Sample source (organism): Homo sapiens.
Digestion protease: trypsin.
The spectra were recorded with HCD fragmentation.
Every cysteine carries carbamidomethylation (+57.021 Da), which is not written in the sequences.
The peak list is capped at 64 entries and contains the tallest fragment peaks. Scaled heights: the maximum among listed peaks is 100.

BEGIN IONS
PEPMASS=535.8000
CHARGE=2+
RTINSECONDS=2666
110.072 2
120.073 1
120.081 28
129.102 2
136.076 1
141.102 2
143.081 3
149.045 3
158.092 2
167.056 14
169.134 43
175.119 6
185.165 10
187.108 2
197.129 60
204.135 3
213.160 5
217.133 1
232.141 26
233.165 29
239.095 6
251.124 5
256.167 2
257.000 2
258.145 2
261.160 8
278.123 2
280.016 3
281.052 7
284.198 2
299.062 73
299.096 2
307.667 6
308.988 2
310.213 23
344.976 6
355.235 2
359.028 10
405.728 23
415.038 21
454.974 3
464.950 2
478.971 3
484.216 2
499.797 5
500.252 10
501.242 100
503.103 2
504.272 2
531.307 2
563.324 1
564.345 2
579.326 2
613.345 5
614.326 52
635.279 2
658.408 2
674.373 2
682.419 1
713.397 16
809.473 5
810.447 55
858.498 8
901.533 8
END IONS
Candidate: LFPVLPGN[+0.9840]GR [fairly confident, 90%]
Calculated monoisotopic mass: 1069.5920 Da
Share of listed intensity explained: 67%
Cleavages seen: 6 of 9
From protein: Cytochrome P450 27C1 (CYP27C1, Q4G0S4)
Protein positions: 411-420
Taxon: Homo sapiens
Measured neutral mass: 1069.585 Da
Order not shown by the fragments: L1-F2, P6-N8
Assigned peaks: 120.081 [F immonium], 158.092 [y1-NH3], 169.134 [PV-CO internal], 175.119 [y1], 185.165 [VL-CO internal], 197.129 [PV internal], 213.160 [VL internal], 232.141 [y2], 233.165 [a2], 251.124 [y5(2+)], 261.160 [b2], 307.667 [y6(2+)], 310.213 [PVL internal], 405.728 [y8(2+)], 484.216 [y5-NH3], 501.242 [y5], 614.326 [y6], 713.397 [y7], 810.447 [y8]